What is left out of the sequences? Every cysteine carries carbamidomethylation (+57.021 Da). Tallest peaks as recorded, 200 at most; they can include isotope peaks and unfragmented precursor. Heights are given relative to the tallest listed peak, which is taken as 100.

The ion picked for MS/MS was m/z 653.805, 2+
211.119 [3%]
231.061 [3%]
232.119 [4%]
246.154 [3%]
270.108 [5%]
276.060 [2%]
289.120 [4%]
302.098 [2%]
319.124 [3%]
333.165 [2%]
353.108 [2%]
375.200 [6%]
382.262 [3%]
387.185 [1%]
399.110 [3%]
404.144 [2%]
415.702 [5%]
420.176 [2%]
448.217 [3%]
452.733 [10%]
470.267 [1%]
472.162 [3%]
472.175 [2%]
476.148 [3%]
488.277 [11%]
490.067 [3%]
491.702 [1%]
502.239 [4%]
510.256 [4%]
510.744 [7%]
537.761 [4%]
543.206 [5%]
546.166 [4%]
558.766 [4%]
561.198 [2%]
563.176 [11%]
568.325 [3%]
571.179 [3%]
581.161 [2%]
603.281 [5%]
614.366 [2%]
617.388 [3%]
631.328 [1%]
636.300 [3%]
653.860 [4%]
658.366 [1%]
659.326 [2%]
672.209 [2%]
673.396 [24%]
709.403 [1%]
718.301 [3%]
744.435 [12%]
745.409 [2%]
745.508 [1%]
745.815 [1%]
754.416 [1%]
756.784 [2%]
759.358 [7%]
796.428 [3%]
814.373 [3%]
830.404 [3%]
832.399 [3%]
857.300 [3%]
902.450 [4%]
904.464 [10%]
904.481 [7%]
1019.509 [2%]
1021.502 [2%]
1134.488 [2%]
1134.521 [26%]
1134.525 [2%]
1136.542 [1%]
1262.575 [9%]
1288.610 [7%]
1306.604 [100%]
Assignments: 246.154 = y(2), 270.108 = b(3)-H2O, 302.098 = ADD internal, 375.200 = y(3), 452.733 = y(8)++, 470.267 = y(4)-H2O, 488.277 = y(4), 510.256 = y(9)++, 558.766 = y(10)-H2O++, 563.176 = b(5), 603.281 = y(11)++, 673.396 = y(6), 744.435 = y(7), 904.464 = y(8), 1019.509 = y(9), 1134.521 = y(10), 1306.604 = p
Top hit: TADDCAGKLEAR (high, 99%)
Formula: C51H87N17O21S | Calculated mass: 1305.5983 Da | Matched intensity: 58% | Bonds covered: 9 of 11 | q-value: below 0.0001 | Taxon: Caulobacter vibrioides | Measured neutral mass: 1305.595 Da | Residues the ladder does not order: G7-K8, A11-R12

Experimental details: Sample species: Caulobacter vibrioides NA1000. Sample details: strain: NA1000; material: whole cells. Proteins were subjected to digestion with trypsin. Which instrument? timsTOF Pro.